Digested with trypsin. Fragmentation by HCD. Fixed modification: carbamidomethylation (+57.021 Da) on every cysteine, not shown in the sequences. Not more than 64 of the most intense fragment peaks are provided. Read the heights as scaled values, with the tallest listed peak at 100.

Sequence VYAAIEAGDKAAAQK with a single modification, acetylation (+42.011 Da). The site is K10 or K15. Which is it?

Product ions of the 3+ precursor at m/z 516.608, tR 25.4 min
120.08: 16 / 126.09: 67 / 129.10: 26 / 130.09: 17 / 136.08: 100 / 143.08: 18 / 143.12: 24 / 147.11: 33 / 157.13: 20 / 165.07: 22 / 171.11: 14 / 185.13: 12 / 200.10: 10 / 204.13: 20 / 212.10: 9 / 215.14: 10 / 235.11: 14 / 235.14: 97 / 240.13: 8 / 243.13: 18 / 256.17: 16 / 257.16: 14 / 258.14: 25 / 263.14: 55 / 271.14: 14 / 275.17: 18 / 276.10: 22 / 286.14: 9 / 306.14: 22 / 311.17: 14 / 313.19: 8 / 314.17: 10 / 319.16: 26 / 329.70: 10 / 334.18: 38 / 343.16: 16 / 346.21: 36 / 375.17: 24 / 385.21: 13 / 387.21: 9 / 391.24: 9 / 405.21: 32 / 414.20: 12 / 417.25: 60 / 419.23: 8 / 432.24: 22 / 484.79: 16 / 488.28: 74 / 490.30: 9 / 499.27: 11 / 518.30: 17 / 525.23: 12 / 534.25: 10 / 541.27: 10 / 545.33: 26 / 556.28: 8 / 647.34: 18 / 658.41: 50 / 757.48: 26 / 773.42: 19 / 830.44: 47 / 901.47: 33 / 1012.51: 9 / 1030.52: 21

Localized to K10: VYAAIEAGDK[+42.0106]AAAQK. Placement on K10 fits y3 at 346.21, y4 at 417.25 and y5 at 488.28; placement on K15 does not.

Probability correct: 90%
Fragment ions:
y1 147.11
y2 275.17
y3 346.21
y4 417.25
y5 488.28
y6++ 329.70
y7 773.42
y7++ 387.21
y8 830.44
y9 901.47
y10 1030.52
b2 263.14
b3 334.18
b4 405.21
b5 518.30
b6 647.34
y1-H2O 129.10
y1-NH3 130.09
y2-H2O 257.16
y2-NH3 258.14
y10-H2O 1012.51
a2 235.14
a5 490.30
int AA 143.08
int AI-CO 157.13
int AI 185.13
int AQ 200.10
int IE-CO 215.14
int YA 235.11
int IE 243.13
int AAI 256.17
int AAQ 271.14
int DK[+42.0106] 286.14
int YAA 306.14
int K[+42.0106]AA 313.19
int AIE 314.17
int GDK[+42.0106] 343.16
int AAIE 385.21
int AGDK[+42.0106] 414.20
int YAAI 419.23
immonium K(ac)-NH3 126.09
immonium Y 136.08
immonium K(ac) 143.12